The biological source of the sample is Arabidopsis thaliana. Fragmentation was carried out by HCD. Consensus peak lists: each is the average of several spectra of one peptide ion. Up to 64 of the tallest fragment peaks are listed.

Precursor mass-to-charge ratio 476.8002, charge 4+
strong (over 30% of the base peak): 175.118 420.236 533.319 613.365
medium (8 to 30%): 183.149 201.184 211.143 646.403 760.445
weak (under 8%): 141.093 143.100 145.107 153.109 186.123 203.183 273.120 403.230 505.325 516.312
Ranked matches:
  [iTRAQ8plex]-DIINVK[iTRAQ8plex]PLIDR | 0.99
Chemical formula: C72[13C]14H150N22[15N]2O23 | Intensity explained: 86% | From protein: Oxygen-evolving enhancer protein 3-1, chloroplastic (PSBQ1, Q9XFT3) | Position in protein: 133-143 | Order taken from the database: V5-K6, I9-D10
Fragment assignments:
ion	m/z
y1	175.118
int(PL-CO)	183.149
int(PL)	211.143
y2-NH3	273.120
y3	403.230
b1	420.236
a2	505.325
y4	516.312
b2	533.319
y5	613.365
b3	646.403
b4	760.445